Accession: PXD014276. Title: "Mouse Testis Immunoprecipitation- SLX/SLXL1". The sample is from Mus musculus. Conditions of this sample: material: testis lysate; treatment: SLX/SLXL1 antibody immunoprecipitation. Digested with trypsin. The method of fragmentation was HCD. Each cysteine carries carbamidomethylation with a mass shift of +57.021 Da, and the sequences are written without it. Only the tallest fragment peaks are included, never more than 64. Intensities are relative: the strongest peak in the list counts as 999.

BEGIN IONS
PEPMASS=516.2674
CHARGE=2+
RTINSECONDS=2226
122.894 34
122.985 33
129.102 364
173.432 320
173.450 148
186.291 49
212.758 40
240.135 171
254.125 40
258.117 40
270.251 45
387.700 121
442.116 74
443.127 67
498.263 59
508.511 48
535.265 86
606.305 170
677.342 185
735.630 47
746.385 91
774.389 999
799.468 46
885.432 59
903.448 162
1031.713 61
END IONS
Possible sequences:
1. KEPAASWSR (confidence 99%)
Formula: C45H70N14O14; Precursor error: +0.6 ppm; Explained intensity: 55%; Cleavages seen: 5 of 8; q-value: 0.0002; Protein: Kinesin-like protein KIF2B (Kif2b, Q8C0N1); Location: 602-610; Species: Mus musculus; Observed mass: 1030.520 Da; Order not fixed by the main ion series: S6-R9
Explained peaks: [(240.14, "b2-H2O"), (387.70, "y7++"), (535.27, "y4"), (606.31, "y5"), (677.34, "y6"), (774.39, "y7"), (885.43, "y8-H2O"), (903.45, "y8")]